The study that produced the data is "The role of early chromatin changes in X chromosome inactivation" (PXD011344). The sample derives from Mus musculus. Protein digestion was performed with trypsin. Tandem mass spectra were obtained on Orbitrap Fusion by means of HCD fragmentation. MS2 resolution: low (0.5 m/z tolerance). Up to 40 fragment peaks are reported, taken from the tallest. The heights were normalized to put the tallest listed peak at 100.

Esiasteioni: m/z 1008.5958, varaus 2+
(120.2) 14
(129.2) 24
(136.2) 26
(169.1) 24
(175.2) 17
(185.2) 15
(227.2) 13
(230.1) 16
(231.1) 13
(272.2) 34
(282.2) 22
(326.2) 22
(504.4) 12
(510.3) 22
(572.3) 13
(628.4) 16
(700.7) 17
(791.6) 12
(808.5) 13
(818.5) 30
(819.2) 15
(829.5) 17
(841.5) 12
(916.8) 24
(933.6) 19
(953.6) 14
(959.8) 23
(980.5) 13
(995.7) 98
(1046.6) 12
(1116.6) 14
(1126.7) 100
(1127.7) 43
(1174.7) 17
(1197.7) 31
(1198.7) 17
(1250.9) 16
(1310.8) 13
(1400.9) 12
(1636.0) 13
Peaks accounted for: y(11) = 1126.7 | y(11) M+1 = 1127.7 | y(12) = 1197.7 | y(16)++ = 818.5 | y(18)++ = 916.8 | b(3) = 282.2 | y(8) = 829.5 | y(12) M+1 = 1198.7 | y(1) = 175.2 | b(2) = 185.2 | y(16) = 1636.0 | y(13) = 1310.8 | a(8) = 791.6
ID: LAPVPLDLAPTVGVSVALQR [90%]
Modified residues: none; Elemental formula: C92H158N24O26; Mass error: -0.4 ppm; Matched intensity: 39%; Bond coverage: 8 of 19; Protein: Centrosomal protein of 120 kDa (Cep120, Q7TSG1); Protein positions: 321-340; Organism: Mus musculus; Residues the ladder does not order: L1-A2, P5-D7, P10-V12, G13-Q19